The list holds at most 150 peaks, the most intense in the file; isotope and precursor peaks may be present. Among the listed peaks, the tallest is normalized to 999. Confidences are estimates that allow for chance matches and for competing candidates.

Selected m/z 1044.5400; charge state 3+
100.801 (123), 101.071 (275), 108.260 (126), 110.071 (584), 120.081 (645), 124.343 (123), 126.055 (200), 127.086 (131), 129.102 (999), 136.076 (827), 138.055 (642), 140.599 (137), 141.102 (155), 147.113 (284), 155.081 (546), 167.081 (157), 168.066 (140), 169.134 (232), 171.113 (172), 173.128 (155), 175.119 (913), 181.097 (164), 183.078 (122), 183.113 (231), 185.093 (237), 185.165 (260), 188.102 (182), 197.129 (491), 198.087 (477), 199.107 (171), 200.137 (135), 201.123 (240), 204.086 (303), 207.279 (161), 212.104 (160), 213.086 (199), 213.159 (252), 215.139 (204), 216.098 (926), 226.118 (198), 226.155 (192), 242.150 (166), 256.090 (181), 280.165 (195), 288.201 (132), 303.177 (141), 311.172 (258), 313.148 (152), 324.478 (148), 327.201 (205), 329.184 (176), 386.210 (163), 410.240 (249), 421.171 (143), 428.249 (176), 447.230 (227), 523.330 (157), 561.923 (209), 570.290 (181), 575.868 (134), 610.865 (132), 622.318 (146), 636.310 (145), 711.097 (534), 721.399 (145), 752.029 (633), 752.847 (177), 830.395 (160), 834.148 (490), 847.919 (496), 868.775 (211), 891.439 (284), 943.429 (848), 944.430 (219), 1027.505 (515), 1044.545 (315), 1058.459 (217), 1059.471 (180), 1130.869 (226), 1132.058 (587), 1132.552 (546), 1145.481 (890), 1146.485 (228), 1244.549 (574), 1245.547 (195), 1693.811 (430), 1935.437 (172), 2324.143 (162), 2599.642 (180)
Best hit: LVNTLNTIPSLGQSPGPVVVSN(deam)NSSAHGSQR [strong, 85%]
Mods: deamidation on N22
Calculated monoisotopic mass: 3130.6007 Da
Intensity explained: 32%
Bonds covered: 12 of 30
Protein match: Pogo transposable element with ZNF domain (POGZ, Q7Z3K3)
Protein positions: 320-350
Taxon: Homo sapiens
Residues whose order the peaks leave open: L1-V2, L5-I8, P9-S14, P15-V19, N23-H27, G28-S29
Interpreted peaks: imm. Q 101.071; imm. H 110.071; y1 175.119; a2 185.165; b2 213.159; y2 303.177; int QSP 313.148; b3 327.201; b4-18 410.240; b4 428.249; y4 447.230; b5-18 523.330; y9 943.429; y9 M+1 944.430; y10 1058.459; y10 M+1 1059.471; y23^2 1132.058; y23^2 M+1 1132.552; y11 1145.481; y11 M+1 1146.485; y12 1244.549; y12 M+1 1245.547; y17 1693.811

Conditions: Organism(s): Homo sapiens. The protease used was trypsin. The spectra were recorded with HCD fragmentation.